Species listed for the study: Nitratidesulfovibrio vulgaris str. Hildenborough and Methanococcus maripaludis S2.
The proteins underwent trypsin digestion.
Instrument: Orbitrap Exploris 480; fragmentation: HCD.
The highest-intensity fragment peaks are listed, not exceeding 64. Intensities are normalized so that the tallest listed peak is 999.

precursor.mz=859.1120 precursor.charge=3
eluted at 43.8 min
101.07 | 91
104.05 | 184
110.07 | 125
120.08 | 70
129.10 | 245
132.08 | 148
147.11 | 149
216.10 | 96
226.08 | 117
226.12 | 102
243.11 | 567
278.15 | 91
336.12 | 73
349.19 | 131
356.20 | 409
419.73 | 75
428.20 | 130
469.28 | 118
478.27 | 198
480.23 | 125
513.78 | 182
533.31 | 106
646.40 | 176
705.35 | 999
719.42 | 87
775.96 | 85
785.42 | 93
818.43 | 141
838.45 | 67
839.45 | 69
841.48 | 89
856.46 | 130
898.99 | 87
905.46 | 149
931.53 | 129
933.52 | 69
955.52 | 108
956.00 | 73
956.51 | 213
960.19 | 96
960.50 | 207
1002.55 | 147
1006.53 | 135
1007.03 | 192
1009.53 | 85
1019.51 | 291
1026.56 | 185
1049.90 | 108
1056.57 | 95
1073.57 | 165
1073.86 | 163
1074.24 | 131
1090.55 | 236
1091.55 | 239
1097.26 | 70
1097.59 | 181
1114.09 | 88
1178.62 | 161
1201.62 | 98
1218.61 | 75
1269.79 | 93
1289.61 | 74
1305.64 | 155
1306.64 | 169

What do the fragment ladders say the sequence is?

Precursor at m/z 859.1120 and 3+, hence neutral mass 2574.314 Da.

y series read C-terminus first; origin at water plus a proton (19.018):
y1 147.11: +128.09 = K
y2 278.15: +131.04 = M
y3 349.19: +71.04 = A
y4 480.23: +131.04 = M
y6 705.35: +225.12 = a gap that fits P + Q (order open)
y7 818.43: +113.08 = L/I
y8 905.46: +87.03 = S
y9 1019.51: +114.05 = N
y10 1090.55: +71.04 = A
y11 1218.61: +128.06 = Q
y12 1305.64: +87.03 = S
Delta (MH+ - last y): 1269.68 = a stretch that the mass alone does not identify

b ladder (N-terminus first), start = proton (1.007):
b2 243.11: +242.10 = a gap that fits N + Q (order open)
b3 356.20: +113.09 = L/I
b4 469.28: +113.08 = L/I
b? 785.42: +316.14 = a stretch that the mass alone does not identify
b? 856.46: +71.04 = A
b? 955.52: +99.06 = V
b? 1026.56: +71.04 = A

Between the cleavages of b 1026.56 and y 1305.64, by the precursor mass: 244.13 = a gap that fits F + P, or L/I + M (order open)

Partial sequence: {242.10}LL{316.14}AVA{244.13}SQANSL{225.12}MAMK. Mass does not tell L from I, so L stands for either.

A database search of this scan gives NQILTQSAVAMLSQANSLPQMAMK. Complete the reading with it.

NQ weighs 242.102, for the gap of 242.10.
TQS weighs 316.138, for the gap of 316.14.
ML weighs 244.125, for the gap of 244.13.
PQ weighs 225.111, for the gap of 225.12.
Peptide mass: 2574.297 Da (calculated).

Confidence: very high
Fragment matches: 101.07 [Q immonium], 104.05 [M immonium], 129.10 [y1-H2O], 147.11 [y1], 216.10 [int(QS)], 226.08 [b2-NH3], 226.12 [int(PQ)], 243.11 [b2], 278.15 [y2], 349.19 [y3], 356.20 [b3], 428.20 [int(PQMA)], 469.28 [b4], 480.23 [y4], 705.35 [y6], 785.42 [b7], 818.43 [y7], 838.45 [b8-H2O], 839.45 [b8-H2O M+1], 856.46 [b8], 905.46 [y8], 955.52 [b9], 1009.53 [b10-NH3], 1019.51 [y9], 1026.56 [b10], 1090.55 [y10], 1091.55 [y10 M+1], 1218.61 [y11], 1305.64 [y12], 1306.64 [y12 M+1]